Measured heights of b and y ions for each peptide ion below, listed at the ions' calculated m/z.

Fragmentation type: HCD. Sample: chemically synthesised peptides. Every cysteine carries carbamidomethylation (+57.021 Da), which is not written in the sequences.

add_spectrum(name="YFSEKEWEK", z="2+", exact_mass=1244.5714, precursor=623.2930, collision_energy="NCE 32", peaks={147.113: (21, "y1"), 276.155: (7, "y2"), 311.139: (23, "b2"), 360.190: (2, "y5++"), 398.171: (4, "b3"), 424.711: (1, "y6++"), 462.235: (20, "y3"), 468.227: (22, "y7++"), 527.214: (2, "b4"), 541.761: (40, "y8++"), 591.277: (16, "y4"), 719.372: (19, "y5"), 784.351: (7, "b6"), 848.415: (13, "y6"), 935.447: (100, "y7"), 970.430: (4, "b7"), 1082.515: (19, "y8"), 1099.473: (4, "b8")})

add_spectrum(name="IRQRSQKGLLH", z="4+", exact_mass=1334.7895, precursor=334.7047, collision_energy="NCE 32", peaks={156.077: (100, "y1"), 191.626: (2, "y3++"), 269.161: (26, "y2"), 270.192: (4, "b2"), 277.680: (13, "b4++"), 313.523: (5, "y8+++"), 318.858: (2, "b8+++"), 321.196: (8, "b5++"), 382.245: (4, "y3"), 385.225: (22, "b6++"), 439.266: (12, "y4"), 449.272: (7, "b7++"), 477.783: (4, "b8++"), 641.384: (2, "b5")})

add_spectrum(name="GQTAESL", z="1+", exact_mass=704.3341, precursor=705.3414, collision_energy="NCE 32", peaks={132.102: (20, "y1"), 186.087: (100, "b2"), 219.134: (44, "y2"), 287.135: (79, "b3"), 348.177: (15, "y3"), 358.172: (29, "b4"), 419.214: (6, "y4"), 487.215: (24, "b5"), 520.261: (8, "y5"), 574.247: (12, "b6")})

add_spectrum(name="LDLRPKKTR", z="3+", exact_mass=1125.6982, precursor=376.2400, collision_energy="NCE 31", peaks={175.119: (13, "y1"), 229.118: (4, "b2"), 276.167: (3, "y2"), 315.208: (3, "y5++"), 393.259: (6, "y6++"), 404.262: (4, "y3"), 449.801: (80, "y7++"), 498.303: (4, "b4"), 507.314: (100, "y8++"), 629.409: (10, "y5")})